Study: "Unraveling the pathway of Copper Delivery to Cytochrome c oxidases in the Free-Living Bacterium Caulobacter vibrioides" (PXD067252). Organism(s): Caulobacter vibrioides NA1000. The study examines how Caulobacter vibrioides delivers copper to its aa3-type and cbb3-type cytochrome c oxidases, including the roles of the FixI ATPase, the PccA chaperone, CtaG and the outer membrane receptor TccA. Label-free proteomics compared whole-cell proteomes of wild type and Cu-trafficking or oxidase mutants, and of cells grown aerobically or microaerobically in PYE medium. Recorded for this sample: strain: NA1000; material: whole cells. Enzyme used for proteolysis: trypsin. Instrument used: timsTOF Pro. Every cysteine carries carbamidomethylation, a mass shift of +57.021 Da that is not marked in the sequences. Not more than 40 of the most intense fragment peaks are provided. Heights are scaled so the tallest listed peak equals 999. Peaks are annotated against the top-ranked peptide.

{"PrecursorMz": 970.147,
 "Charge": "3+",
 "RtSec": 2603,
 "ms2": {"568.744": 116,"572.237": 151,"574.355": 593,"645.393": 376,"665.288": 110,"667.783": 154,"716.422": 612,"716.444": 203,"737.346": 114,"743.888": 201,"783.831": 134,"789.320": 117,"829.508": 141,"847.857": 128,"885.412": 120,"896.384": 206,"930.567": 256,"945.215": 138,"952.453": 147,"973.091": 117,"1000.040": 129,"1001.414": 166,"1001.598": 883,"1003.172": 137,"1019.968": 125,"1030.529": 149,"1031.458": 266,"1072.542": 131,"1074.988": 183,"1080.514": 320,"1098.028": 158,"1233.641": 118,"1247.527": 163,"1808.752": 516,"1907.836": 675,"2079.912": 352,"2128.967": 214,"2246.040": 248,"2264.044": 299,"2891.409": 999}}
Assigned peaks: y6 (574.355), y7 +A (645.393), y8 +A (716.422), y9 +L (829.508), y10 +T (930.567), y11 +A (1001.598), b8 (1001.414), b13++ (783.831), b14++ +Q (847.857), b15 +N (1808.752), b16 +V (1907.836), b18 +AT (2079.912), b20 +LA (2264.044), b10-H2O (1247.527), b11-H2O++ (667.783), b15-NH3++ (896.384), b18-H2O++ (1031.458), b20-H2O (2246.040)
Peptide: LDDHYDELTYSVDQNVATLAAGSAVIK
Confidence: 90%
Modifications: none
Share of listed intensity explained: 60%
Bond coverage: 10 of 26
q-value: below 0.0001
Protein's organism: Caulobacter vibrioides
Precursor neutral mass: 2907.419 Da
Order not fixed by the main ion series: L1-L8, T9-D13, G22-K27